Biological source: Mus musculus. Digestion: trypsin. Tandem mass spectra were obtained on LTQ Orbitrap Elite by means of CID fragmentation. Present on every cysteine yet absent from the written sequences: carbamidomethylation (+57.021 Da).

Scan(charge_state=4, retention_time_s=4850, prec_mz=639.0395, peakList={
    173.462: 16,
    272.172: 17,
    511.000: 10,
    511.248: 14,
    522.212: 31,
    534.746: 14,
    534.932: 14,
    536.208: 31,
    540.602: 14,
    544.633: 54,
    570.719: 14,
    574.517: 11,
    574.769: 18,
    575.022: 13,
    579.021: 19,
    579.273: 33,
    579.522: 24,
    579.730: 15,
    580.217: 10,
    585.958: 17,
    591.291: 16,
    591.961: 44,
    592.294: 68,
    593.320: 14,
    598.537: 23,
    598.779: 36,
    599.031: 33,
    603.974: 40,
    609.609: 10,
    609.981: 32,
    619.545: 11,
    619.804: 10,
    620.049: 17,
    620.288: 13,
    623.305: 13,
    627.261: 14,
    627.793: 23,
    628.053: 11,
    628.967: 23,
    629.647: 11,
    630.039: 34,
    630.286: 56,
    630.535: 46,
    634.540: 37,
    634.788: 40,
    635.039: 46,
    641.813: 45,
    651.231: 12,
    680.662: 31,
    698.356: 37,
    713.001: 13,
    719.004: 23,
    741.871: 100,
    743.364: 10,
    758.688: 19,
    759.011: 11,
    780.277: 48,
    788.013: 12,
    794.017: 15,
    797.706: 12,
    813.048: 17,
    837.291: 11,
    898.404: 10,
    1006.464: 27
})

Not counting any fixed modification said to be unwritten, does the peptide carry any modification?
Yes, report cyclisation to pyroglutamate on the N-terminus.

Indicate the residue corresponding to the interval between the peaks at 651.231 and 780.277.
The interval measures 129.046 and matches glutamate (E), residue mass 129.043.

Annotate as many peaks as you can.
m/z 534.746: y8^2+
m/z 536.208: b10^2+
m/z 540.602: y13^3+
m/z 570.719: b11-18^2+
m/z 579.021: y20^4+
m/z 579.273: y20^4+ M+1
m/z 579.522: y20^4+ M+2
m/z 579.730: b11^2+
m/z 591.291: y9^2+
m/z 591.961: y15^3+
m/z 592.294: y15^3+ M+1
m/z 627.261: b12-18^2+
m/z 634.540: precursor-18^4+
m/z 634.788: precursor-17^4+
m/z 635.039: precursor-17^4+ M+1
m/z 641.813: y10^2+
m/z 651.231: b6
m/z 680.662: y17^3+
m/z 698.356: y11^2+
m/z 719.004: y18^3+
m/z 741.871: y12^2+
m/z 780.277: b7
m/z 837.291: b8

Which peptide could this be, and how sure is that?
[Gln->pyro-Glu]-QESADHEGPHSLTLGRYEQMER
Estimated confidence: very high, 99%